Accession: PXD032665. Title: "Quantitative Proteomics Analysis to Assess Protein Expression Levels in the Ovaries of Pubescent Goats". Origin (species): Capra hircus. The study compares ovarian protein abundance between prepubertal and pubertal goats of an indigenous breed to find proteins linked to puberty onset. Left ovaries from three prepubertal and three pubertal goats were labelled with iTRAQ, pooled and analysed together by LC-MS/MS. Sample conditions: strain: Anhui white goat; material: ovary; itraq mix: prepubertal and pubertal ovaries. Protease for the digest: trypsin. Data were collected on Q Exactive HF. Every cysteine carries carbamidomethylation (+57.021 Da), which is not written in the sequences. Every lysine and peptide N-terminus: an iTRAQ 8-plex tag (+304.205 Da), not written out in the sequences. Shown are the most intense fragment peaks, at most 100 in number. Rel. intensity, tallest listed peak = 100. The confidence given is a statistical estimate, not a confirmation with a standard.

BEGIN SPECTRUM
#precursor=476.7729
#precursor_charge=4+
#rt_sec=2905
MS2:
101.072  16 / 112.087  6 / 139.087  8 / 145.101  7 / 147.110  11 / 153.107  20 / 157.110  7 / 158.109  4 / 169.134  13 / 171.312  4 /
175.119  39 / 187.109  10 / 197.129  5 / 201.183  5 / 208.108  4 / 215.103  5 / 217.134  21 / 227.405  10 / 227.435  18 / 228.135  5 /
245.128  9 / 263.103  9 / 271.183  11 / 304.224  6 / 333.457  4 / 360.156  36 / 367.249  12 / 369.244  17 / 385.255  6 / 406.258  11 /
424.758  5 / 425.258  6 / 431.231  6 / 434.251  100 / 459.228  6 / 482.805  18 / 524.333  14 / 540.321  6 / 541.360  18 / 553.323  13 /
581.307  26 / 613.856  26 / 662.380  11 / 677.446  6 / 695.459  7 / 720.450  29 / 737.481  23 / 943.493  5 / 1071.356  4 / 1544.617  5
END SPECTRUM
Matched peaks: y1 175.12, y4 541.36, y4^2+ 271.18, y6 737.48, y6^2+ 369.24, y8^2+ 482.81, y9^2+ 540.32, y10^2+ 613.86, y11^2+ 662.38, b1 434.25, y1-18 157.11, y4-17 524.33, y6-17 720.45, y7-17^2+ 424.76, a1 406.26, a2 553.32, internal PV-28 169.13, internal DV-28 187.11, internal PV 197.13, internal DV 215.10, internal FP-28 217.13, internal VQ 228.14, internal FP 245.13, internal FD 263.10, internal PFD 360.16, internal PLR 367.25, internal PFDV 459.23, immonium Q 101.07, immonium R-17 112.09
Best candidate: EFPFDVQPVPLRR
Match probability: 0.99
PTMs: only the fixed ones; Precursor error: +0.1 ppm; Intensity explained: 74%; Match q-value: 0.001; Order taken from the database: V6-Q7, P8-V9, P10-R12